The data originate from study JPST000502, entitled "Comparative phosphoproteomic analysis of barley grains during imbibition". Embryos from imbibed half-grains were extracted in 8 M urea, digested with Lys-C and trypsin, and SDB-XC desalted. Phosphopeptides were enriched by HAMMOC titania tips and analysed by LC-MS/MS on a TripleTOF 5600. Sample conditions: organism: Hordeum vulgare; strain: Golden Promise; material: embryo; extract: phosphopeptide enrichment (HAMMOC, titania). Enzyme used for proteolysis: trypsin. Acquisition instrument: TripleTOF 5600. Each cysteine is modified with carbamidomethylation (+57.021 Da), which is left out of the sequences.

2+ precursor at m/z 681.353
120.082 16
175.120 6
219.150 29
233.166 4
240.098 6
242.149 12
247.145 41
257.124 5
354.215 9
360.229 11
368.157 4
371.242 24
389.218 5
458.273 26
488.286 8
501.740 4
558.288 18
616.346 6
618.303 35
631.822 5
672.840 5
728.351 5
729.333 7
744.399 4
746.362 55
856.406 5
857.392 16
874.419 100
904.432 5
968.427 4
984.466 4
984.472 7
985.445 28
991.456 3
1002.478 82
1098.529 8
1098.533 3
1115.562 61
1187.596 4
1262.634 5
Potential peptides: {"VFLQQQCSPVR": "99%"}
Modified residues: only the fixed ones
Calculated mass: 1360.6922 Da
Intensity explained: 95%
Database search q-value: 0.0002
Precursor neutral mass: 1360.691 Da
Order not fixed by the main ion series: P9-V10
Fragment ions:
y7+: 874.419
y8+: 1002.478
y9+: 1115.562
y6+: 746.362
b2+: 247.145
y5+: 618.303
a2+: 219.150
y8-NH3+: 985.445
y4+: 458.273
y3+: 371.242
y9++: 558.288
y7-NH3+: 857.392
imm. F: 120.082
int. LQ: 242.149
b3+: 360.229
y3-NH3+: 354.215
b4+: 488.286
y6-NH3+: 729.333
y1+: 175.120
b5+: 616.346
int. FLQ: 389.218
y10+: 1262.634
y10++: 631.822
int. QQ: 257.124
y7-H2O+: 856.406
y6-H2O+: 728.351
precursor-NH3++: 672.840
b7+: 904.432
y8++: 501.740
y8-H2O+: 984.466
b6+: 744.399
b10+: 1187.596
b8+: 991.456
y9-NH3+: 1098.533